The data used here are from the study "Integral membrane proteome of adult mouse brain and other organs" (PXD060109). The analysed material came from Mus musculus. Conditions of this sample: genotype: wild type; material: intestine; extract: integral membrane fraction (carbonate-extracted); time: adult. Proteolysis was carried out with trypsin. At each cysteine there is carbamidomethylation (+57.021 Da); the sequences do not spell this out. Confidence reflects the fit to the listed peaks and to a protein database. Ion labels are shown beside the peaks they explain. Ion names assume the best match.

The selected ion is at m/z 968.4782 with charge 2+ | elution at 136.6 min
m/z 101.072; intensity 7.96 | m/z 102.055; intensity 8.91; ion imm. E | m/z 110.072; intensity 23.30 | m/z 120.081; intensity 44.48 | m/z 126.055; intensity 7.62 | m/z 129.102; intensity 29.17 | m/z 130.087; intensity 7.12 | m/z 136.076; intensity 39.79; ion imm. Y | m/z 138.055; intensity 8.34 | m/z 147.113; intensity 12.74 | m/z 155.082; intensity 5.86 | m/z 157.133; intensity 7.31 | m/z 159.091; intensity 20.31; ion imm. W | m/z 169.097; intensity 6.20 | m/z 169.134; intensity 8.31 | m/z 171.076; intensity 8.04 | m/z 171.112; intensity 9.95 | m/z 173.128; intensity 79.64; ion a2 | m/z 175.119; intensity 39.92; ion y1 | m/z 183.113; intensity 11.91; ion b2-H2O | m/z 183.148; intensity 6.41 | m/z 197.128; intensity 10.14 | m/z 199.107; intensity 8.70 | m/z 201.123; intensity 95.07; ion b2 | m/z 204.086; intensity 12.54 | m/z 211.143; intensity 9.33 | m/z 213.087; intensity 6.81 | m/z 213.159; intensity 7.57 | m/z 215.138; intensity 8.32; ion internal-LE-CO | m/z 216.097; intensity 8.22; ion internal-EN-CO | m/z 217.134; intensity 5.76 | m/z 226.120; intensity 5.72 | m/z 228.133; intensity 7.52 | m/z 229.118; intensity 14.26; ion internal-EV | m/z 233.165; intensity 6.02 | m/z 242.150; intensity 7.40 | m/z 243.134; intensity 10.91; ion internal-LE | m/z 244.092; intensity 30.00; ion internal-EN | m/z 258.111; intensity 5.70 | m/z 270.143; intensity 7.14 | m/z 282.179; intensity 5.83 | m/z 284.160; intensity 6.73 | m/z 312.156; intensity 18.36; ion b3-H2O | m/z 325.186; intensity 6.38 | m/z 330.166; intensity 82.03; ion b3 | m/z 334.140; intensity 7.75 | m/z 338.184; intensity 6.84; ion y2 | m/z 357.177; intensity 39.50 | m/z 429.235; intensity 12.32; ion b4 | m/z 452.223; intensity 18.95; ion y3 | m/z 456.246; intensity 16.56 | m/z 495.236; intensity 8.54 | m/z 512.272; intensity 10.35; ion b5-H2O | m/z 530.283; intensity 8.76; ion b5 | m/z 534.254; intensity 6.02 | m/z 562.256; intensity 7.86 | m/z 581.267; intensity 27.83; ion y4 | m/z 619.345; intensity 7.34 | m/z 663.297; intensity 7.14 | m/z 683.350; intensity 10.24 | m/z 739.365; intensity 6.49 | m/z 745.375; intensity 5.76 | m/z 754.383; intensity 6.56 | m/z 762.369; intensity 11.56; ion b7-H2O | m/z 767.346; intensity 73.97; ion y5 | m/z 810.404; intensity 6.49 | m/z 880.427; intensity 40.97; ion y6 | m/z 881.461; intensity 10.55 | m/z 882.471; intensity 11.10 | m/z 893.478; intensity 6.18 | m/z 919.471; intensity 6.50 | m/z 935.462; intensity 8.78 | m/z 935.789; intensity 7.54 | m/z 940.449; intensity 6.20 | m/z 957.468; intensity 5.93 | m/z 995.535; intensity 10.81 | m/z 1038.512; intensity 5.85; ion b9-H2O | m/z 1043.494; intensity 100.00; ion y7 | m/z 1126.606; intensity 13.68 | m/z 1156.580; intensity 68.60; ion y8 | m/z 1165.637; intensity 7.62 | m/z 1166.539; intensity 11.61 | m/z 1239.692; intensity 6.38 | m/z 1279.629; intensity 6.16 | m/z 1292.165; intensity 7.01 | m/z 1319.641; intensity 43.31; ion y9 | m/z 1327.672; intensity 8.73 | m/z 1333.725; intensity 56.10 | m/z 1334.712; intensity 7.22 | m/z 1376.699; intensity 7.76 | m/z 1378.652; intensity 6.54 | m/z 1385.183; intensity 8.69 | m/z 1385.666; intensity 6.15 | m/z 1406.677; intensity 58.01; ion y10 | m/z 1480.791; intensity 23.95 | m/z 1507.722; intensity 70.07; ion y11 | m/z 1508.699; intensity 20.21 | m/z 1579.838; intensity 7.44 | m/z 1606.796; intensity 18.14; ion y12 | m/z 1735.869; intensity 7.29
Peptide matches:
1. SLEVTSYIYIWENYR: very high, 99%
Modifications: none
Matched intensity: 59%
Neutral mass: 1934.942 Da
Order not fixed by the main ion series: S1-L2